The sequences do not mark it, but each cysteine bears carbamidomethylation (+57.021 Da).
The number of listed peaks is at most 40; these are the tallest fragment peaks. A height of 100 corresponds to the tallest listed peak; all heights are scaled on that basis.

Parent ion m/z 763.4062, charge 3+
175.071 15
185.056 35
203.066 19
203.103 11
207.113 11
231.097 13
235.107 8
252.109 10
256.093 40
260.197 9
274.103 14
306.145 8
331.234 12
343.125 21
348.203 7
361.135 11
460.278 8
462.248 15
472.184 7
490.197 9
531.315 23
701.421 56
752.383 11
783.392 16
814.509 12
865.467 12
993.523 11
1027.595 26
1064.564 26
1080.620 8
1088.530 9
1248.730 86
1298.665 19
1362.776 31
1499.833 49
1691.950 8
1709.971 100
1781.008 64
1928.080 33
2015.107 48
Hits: {"DSASFAPLHNPAH[Oxidation]LIGIAEALK": "70%", "anything else": "30%"}
Observed mass: 2287.197 Da
Interpreted peaks:
* 175.071 = a2
* 185.056 = b2-H2O
* 203.066 = b2
* 207.113 = int SF-CO
* 235.107 = int SF
* 252.109 = int HN
* 256.093 = b3-H2O
* 260.197 = y2
* 274.103 = b3
* 306.145 = int ASF
* 331.234 = y3
* 343.125 = b4-H2O
* 348.203 = int PLH
* 361.135 = b4
* 460.278 = y4
* 462.248 = int PLHN
* 490.197 = b5-H2O
* 531.315 = y5
* 701.421 = y7
* 814.509 = y8
* 1248.730 = y12
* 1362.776 = y13
* 1499.833 = y14
* 1691.950 = y16-H2O
* 1709.971 = y16
* 1781.008 = y17
* 1928.080 = y18
* 2015.107 = y19

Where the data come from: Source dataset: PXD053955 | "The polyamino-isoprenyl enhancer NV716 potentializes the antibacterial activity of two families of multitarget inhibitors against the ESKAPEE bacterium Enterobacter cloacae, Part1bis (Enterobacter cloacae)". Organism(s): Enterobacter cloacae. Sample details: strain: ATCC 23355; material: cell lysate; extract: streptavidin enrichment of click-labelled proteins. The digest was prepared with trypsin. Mass spectrometer used: Q Exactive Plus. Where isotope peaks gave a fragment's charge, it was converted to its singly charged m/z.